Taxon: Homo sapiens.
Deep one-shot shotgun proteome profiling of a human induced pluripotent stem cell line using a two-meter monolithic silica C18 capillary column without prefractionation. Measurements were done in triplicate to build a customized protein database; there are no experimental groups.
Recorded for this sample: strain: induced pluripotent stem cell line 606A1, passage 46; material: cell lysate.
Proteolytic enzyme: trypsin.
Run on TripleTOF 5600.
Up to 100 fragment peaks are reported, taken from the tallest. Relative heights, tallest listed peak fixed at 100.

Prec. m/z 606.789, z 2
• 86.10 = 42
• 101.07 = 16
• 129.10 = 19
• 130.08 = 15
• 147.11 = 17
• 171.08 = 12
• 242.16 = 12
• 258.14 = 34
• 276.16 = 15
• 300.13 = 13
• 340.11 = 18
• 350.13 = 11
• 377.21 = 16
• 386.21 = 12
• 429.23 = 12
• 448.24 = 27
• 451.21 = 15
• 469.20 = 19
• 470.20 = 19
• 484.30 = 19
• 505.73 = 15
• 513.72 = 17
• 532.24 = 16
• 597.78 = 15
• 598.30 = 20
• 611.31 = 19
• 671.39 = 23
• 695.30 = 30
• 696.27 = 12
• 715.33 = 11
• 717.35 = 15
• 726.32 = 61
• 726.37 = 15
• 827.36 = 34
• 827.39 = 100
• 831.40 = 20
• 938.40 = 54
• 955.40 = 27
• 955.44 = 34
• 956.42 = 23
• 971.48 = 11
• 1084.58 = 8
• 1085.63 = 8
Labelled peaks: y7 = 827.39, y6 = 726.32, y8-NH3 = 938.40, L/I immonium = 86.10, b3 = 258.14, y8 = 955.44, y4 = 448.24, y5 = 611.31, y1 = 147.11, Q immonium = 101.07, y3 = 377.21, prec-H2O^2 = 597.78, y1-NH3 = 130.08, y2 = 276.16, b4 = 386.21
Interpretation: SGLQTDYATEK
Conf.: confident
Close rivals: -
Modifications: none; Share of listed intensity explained: 50%; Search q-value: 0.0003; Order not shown by the fragments: S1-L3